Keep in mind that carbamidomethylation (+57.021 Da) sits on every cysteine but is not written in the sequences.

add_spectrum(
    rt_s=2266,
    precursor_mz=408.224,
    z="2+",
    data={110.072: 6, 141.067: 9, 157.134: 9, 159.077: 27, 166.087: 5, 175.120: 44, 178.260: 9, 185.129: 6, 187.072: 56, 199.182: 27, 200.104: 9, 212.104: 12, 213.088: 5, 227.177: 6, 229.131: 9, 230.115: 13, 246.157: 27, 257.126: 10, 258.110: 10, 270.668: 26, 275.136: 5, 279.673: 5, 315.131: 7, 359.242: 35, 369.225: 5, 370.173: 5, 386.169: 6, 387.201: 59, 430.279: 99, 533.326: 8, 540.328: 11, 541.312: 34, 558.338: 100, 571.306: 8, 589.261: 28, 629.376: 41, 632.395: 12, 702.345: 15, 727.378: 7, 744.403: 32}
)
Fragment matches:
m/z 175.12: y1 +R
m/z 246.16: y2 +A
m/z 359.24: y3 +L
m/z 430.28: y4 +A
m/z 558.34: y5 +Q
m/z 279.67: y5++
m/z 629.38: y6 +A
m/z 744.40: y7 +N[+0.9840]
m/z 187.07: b2 +AN[+0.9840]
m/z 258.11: b3 +A
m/z 386.17: b4 +Q
m/z 229.13: y2-NH3
m/z 541.31: y5-NH3
m/z 727.38: y7-NH3
m/z 159.08: a2
m/z 230.12: a3
m/z 157.13: internal-AL-CO
m/z 185.13: internal-AL
m/z 200.10: internal-AQ
m/z 315.13: internal-N[+0.9840]AQ
Peptide candidates:
  AN[+0.9840]AQALAR (secure)
Formula: C33H58N12O12; Theoretical neutral mass: 814.4297 Da; Intensity explained: 68%; Backbone bonds with an ion: 7 of 7; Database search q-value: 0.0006; Source protein: Fructose-bisphosphate aldolase (fbaB, Q2K4I0); Residues: 155-162; Observed mass: 814.433 Da

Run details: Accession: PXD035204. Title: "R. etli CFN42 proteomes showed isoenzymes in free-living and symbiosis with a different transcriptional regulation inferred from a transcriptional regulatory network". The sample comes from Rhizobium etli CFN 42. The sample: strain: CFN42; material: bacteroids from root nodules; setting: symbiosis with Phaseolus vulgaris; time: 18 days post-inoculation. Enzyme used for proteolysis: trypsin. Tandem mass spectra were obtained on LTQ by means of HCD fragmentation.